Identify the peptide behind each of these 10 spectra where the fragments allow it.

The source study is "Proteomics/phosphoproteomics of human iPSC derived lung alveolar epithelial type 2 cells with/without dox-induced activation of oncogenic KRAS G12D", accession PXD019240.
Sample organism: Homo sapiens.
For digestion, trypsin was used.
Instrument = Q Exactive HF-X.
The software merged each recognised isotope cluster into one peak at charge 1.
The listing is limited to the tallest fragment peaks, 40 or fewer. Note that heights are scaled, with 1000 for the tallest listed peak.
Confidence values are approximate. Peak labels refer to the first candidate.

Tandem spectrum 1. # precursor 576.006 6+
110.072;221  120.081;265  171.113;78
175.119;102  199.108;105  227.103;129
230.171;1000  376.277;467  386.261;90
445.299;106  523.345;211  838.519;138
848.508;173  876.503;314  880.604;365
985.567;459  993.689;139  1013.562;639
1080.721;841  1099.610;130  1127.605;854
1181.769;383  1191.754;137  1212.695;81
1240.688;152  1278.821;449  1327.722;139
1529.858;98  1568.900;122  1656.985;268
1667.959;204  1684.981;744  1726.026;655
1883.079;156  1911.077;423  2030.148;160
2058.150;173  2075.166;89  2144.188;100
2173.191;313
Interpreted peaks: 376.28 = y1 +K[+229.1629], 523.35 = y2 +F, 880.60 = y3 +K[+229.1629], 993.69 = y4 +I, 1080.72 = y5 +S, 1181.77 = y6 +T, 1278.82 = y7 +P, 876.50 = b3 +[+229.1629]-K[+229.1629]C[+57.0215]E, 1013.56 = b4 +H, 1127.61 = b5 +N, 1240.69 = b6 +L, 1327.72 = b7 +S, 1684.98 = b8 +K[+229.1629], 1911.08 = b10 +PE, 2058.15 = b11 +F, 1667.96 = b8-NH3, 848.51 = a3, 985.57 = a4, 1099.61 = a5, 1212.70 = a6, 1656.99 = a8, 1883.08 = a10, 2030.15 = a11, 171.11 = int. PT-CO, 199.11 = int. PT, 227.10 = int. PE, 445.30 = int. SK[+229.1629], 110.07 = Imm-H, 120.08 = Imm-F, 230.17 = tag ion
Sequence: [+229.1629]-K[+229.1629]C[+57.0215]EHNLSK[+229.1629]PEFNPTSIK[+229.1629]FK[+229.1629] with an M+1 precursor
Confidence: firm, 99%

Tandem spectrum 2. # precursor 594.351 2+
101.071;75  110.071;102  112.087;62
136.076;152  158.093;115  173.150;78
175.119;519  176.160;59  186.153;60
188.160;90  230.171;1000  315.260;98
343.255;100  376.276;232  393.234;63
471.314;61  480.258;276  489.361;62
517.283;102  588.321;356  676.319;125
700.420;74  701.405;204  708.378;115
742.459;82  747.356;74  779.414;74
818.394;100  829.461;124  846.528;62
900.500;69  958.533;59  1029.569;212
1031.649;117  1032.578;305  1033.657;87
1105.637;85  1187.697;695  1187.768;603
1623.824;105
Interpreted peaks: 175.12 = y1 +R, 742.46 = y7, 517.28 = b3 +[+229.1629]-SEA, 588.32 = b4 +A, 701.41 = b5 +L, 829.46 = b6 +Q, 900.50 = b7 +A, 158.09 = y1-NH3, 1187.70 = p, 101.07 = Imm-Q, 112.09 = Imm-R-NH3, 230.17 = tag ion
Sequence: [+229.1629]-SEAALQAIR
Confidence: firm, 99%
Cleavage: one end was not made by the enzyme

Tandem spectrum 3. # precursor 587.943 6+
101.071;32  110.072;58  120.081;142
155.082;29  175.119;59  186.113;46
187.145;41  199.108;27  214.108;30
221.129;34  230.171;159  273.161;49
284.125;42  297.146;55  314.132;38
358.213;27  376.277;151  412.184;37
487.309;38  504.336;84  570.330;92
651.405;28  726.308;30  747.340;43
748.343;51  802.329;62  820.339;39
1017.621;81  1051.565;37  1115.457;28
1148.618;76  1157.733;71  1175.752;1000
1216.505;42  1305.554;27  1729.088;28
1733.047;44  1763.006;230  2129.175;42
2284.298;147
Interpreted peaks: 376.28 = y1 +K[+229.1629], 504.34 = y2 +Q, 651.41 = y3 +F, 1051.57 = y7, 1148.62 = y8 +P, 820.34 = b7, 1305.55 = b12, 487.31 = y2-NH3, 802.33 = b7-H2O, 1115.46 = b10-H2O, 1216.51 = b11-H2O, 284.13 = int. PGE, 412.18 = int. PGEQ, 101.07 = Imm-Q, 110.07 = Imm-H, 120.08 = Imm-F, 230.17 = tag ion
Sequence: EFHHGPDPTDTAPGEQAQDVASSPPESSFQK[+229.1629]
Confidence: tentative, 60%

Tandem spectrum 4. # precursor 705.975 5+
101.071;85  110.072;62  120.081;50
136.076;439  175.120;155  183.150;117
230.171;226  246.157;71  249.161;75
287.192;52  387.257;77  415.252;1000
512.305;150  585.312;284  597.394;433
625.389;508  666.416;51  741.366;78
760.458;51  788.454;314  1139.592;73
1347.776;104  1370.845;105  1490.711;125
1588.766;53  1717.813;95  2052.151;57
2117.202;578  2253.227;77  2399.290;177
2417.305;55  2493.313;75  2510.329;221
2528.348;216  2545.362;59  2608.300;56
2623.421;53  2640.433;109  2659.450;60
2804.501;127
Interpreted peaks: none made
Sequence: none found

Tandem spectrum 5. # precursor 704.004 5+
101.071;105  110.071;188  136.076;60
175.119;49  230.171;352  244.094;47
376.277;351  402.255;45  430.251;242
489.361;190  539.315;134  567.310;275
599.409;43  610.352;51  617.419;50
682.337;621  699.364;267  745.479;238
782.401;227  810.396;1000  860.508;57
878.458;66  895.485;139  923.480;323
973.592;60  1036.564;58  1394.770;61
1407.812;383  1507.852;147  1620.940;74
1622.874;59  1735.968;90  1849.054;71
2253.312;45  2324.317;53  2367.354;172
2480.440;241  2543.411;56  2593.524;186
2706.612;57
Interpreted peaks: 376.28 = y1 +K[+229.1629], 489.36 = y2 +I, 617.42 = y3 +Q, 745.48 = y5 +GA, 860.51 = y6 +N[+0.9840], 973.59 = y7 +L, 2253.31 = y14, 2367.35 = y15 +N, 2480.44 = y16 +L, 2593.52 = y17 +L, 2706.61 = y18 +L, 430.25 = b2 +[+229.1629]-AE, 567.31 = b3 +H, 682.34 = b4 +D, 810.40 = b5 +Q, 923.48 = b6 +L, 1036.56 = b7 +L, 2543.41 = b16, 599.41 = y3-H2O, 2324.32 = b14-NH3, 402.26 = a2, 539.32 = a3, 782.40 = a5, 895.49 = a6, 244.09 = int. DQ, 101.07 = Imm-Q, 110.07 = Imm-H, 136.08 = Imm-Y, 230.17 = tag ion
Sequence: [+229.1629]-AEHDQLLLNYAK[+229.1629]K[+229.1629]ESDLN[+0.9840]GAQIK[+229.1629]
Confidence: firm, 99%

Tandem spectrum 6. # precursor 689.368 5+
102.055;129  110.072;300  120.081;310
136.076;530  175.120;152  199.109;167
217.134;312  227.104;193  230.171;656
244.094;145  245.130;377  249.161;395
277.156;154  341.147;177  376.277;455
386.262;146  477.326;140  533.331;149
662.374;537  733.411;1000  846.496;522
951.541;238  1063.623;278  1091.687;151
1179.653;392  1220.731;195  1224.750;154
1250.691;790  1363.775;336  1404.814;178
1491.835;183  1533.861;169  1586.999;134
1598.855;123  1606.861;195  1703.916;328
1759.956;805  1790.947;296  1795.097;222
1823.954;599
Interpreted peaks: 376.28 = y1 +K[+229.1629], 477.33 = y2 +T, 1091.69 = y5 +EQK[+229.1629], 1220.73 = y6 +E, 1823.95 = y11, 386.26 = b2 +[+229.1629]-GV, 533.33 = b3 +F, 662.37 = b4 +E, 733.41 = b5 +A, 846.50 = b6 +I, 1404.81 = y8-CH4SO, 1533.86 = y9-CH4SO, 1759.96 = y11-CH4SO, 102.06 = Imm-E, 120.08 = Imm-F, 230.17 = tag ion
Sequence: [+229.1629]-GVFEAIVDQSPFVPEETM[+15.9949]EEQK[+229.1629]TK[+229.1629] with an M+1 precursor
Confidence: fair, 80%
Other candidates: [+229.1629]-GVFEAIVDQSPFVP[+15.9949]EETMEEQK[+229.1629]TK[+229.1629] with an M+1 precursor [speculative, 5%]
Same sequence; the site is what is uncertain.

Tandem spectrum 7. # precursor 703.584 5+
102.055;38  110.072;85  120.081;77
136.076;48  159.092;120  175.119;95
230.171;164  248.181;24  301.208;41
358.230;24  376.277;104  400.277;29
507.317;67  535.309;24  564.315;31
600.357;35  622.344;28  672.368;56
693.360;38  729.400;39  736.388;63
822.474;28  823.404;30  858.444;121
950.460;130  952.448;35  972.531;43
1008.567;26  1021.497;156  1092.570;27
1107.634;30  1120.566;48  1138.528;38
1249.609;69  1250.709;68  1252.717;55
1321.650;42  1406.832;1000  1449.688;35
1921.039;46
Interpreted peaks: 376.28 = y1 +K[+229.1629], 507.32 = y2 +M, 622.34 = y3 +D, 736.39 = y4 +N, 535.31 = b3 +[+229.1629]-FSA, 672.37 = b4 +H, 950.46 = b6 +YD, 1021.50 = b7 +A, 1120.57 = b8 +V, 1249.61 = b9 +E, 1449.69 = b11 +AE, 1092.57 = a8, 102.06 = Imm-E, 110.07 = Imm-H, 120.08 = Imm-F, 136.08 = Imm-Y, 230.17 = tag ion
Sequence: [+229.1629]-FSAHYDAVEAELK[+229.1629]SSTVGLVTLNDMK[+229.1629] with an M+1 precursor
Confidence: good, 90%

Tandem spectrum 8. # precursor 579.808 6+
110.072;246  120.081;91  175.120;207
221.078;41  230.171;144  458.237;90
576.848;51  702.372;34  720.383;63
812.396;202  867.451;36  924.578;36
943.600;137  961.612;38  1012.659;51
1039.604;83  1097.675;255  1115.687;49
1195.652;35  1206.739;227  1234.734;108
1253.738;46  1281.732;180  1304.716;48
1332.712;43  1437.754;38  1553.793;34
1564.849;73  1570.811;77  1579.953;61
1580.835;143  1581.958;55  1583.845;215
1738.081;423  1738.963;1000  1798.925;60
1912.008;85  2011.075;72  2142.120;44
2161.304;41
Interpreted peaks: 175.12 = y1 +R, 812.40 = y6, 1570.81 = y11, 1798.93 = y13 +LD, 1912.01 = y14 +I, 2011.08 = y15 +V, 2142.12 = y16 +M, 1195.65 = b7, 1332.71 = b8 +H, 1553.79 = y11-NH3, 943.60 = b5-H3PO4, 1097.68 = b7-H3PO4, 1234.73 = b8-H3PO4, 1304.72 = a8, 110.07 = Imm-H, 230.17 = tag ion
Sequence: [+229.1629]-ISSK[+229.1629]S[+79.9663]PGHMVILDQTK[+229.1629]GDHC[+57.0215]RPSR
Confidence: fair, 65%
Other candidates: [+229.1629]-IS[+79.9663]SK[+229.1629]SPGHMVILDQTK[+229.1629]GDHC[+57.0215]RPSR [speculative, 10%]; [+229.1629]-ISS[+79.9663]K[+229.1629]SPGHMVILDQTK[+229.1629]GDHC[+57.0215]RPSR [speculative, 5%]
Same sequence; the site is what is uncertain.

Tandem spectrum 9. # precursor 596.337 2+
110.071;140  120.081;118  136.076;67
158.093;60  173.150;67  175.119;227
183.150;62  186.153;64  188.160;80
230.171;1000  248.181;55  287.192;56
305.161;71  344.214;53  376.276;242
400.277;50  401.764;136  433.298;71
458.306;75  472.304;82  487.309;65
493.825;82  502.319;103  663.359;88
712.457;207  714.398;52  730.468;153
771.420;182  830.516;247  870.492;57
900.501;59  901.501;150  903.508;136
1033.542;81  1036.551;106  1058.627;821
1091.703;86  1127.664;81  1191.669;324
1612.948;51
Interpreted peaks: 175.12 = y1 +R, 663.36 = y6, 287.19 = b1 +[+229.1629]-G, 400.28 = b2 +I, 714.40 = b5 +EGQ, 771.42 = b6 +G, 870.49 = b7 +V, 158.09 = y1-NH3, 305.16 = y2-NH3, 1191.67 = p, 120.08 = Imm-F, 230.17 = tag ion
Sequence: [+229.1629]-GIEGQGVFR
Confidence: firm, 99%
Cleavage: one end was not made by the enzyme

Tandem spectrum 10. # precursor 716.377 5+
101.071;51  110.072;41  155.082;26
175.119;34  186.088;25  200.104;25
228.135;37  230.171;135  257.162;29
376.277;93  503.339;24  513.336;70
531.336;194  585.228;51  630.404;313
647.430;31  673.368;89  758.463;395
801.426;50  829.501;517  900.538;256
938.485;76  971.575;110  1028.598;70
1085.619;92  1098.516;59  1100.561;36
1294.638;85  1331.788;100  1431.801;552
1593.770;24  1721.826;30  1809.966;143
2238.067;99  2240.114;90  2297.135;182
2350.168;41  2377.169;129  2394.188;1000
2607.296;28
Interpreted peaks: 376.28 = y1 +K[+229.1629], 513.34 = y2 +H, 673.37 = y3 +C[+57.0215], 801.43 = y4 +Q, 938.49 = y5 +H, 1098.52 = y6 +C[+57.0215], 1294.64 = y8 +PV, 1809.97 = y11 +GK[+229.1629]T, 2240.11 = y16, 2297.14 = y17 +G, 2394.19 = y18 +P, 2607.30 = y21 +GGV, 531.34 = b3 +[+229.1629]-TSI, 630.40 = b4 +V, 758.46 = b5 +Q, 829.50 = b6 +A, 900.54 = b7 +A, 971.58 = b8 +A, 1028.60 = b9 +G, 1085.62 = b10 +G, 2377.17 = y18-NH3, 503.34 = a3, 155.08 = int. PG, 186.09 = int. AGG, 200.10 = int. QA, 228.14 = int. VQ, 101.07 = Imm-Q, 110.07 = Imm-H, 230.17 = tag ion
Sequence: [+229.1629]-TSIVQAAAGGVPGGGSNN[+0.9840]GK[+229.1629]TPVC[+57.0215]HQC[+57.0215]HK[+229.1629]
Confidence: good, 90%
Other candidates: [+229.1629]-TSIVQAAAGGVPGGGSN[+0.9840]NGK[+229.1629]TPVC[+57.0215]HQC[+57.0215]HK[+229.1629] [speculative, 5%]
Same sequence; the site is what is uncertain.